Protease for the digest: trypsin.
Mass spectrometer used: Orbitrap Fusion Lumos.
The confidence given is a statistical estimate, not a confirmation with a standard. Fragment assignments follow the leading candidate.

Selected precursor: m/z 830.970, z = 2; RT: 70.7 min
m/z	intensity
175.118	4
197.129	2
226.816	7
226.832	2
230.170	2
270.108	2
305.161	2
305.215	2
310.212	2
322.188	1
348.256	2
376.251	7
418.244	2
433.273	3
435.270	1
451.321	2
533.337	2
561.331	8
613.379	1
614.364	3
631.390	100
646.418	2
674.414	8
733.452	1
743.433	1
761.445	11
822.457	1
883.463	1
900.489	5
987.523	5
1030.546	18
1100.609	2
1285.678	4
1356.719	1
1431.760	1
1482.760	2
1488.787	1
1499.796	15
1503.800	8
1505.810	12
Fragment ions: y(1) +R 175.12 | y(2) +F 322.19 | y(3) +L 435.27 | y(5) +PV 631.39 | y(8) +PGD 900.49 | y(9) +S 987.52 | y(10) +L 1100.61 | y(12) +GQ 1285.68 | b(1) +(tmtpro)-A 376.25 | b(2) +G 433.27 | b(3) +Q 561.33 | b(4) +L 674.41 | b(5) +S 761.45 | b(8) +PGD 1030.55 | y(2)-17 305.16 | y(3)-17 418.24 | y(5)-17 614.36 | y(8)-17 883.46 | b(5)-18 743.43 | a(1) 348.26 | a(3) 533.34 | a(4) 646.42 | a(5) 733.45 | precursor-17(2+) 822.46 | internal-PV 197.13 | internal-PGD 270.11 | internal-PVL 310.21 | cleaved tag 305.22
Rank 1: (tmtpro)-AGQLSPGDPVLFR - 0.99
Mods: a TMTpro tag on the N-terminus | Calculated mass: 1659.9269 Da | Bond coverage: 9 of 12 | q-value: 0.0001 | Neutral mass: 1659.925 Da | Residues the ladder does not order: P6-D8, P9-V10